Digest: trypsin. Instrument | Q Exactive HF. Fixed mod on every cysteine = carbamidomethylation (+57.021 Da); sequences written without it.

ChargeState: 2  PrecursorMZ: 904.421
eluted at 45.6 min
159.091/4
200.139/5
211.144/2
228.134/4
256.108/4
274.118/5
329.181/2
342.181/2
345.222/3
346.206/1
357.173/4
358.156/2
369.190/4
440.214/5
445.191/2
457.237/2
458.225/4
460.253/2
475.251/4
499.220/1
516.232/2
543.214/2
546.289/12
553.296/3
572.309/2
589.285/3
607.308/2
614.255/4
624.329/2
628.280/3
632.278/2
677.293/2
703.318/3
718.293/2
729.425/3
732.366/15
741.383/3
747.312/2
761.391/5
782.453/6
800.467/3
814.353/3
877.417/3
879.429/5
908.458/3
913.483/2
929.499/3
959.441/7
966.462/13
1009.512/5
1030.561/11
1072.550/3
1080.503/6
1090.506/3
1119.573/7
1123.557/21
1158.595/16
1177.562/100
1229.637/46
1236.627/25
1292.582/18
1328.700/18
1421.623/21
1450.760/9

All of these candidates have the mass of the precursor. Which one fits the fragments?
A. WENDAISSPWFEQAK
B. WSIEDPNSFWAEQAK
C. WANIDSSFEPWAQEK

Best fit: B

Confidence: very strong, 99%
Peak annotations: y3 +QAK (346.206), y4 +E (475.251), y5 +A (546.289), y6 +W (732.366), y7 +F (879.429), y7++ (440.214), y8 +S (966.462), y9 +N (1080.503), y10 +P (1177.562), y10++ (589.285), y11 +D (1292.582), y12 +E (1421.623), b2 +WS (274.118), y2-H2O (200.139), y3-NH3 (329.181), y4-H2O (457.237), y4-NH3 (458.225), b2-H2O (256.108), b3-H2O (369.190), int(IED) (358.156), int(SIED) (445.191), int(PNSFW) (632.278), int(PNSFWA) (703.318), immonium W (159.091)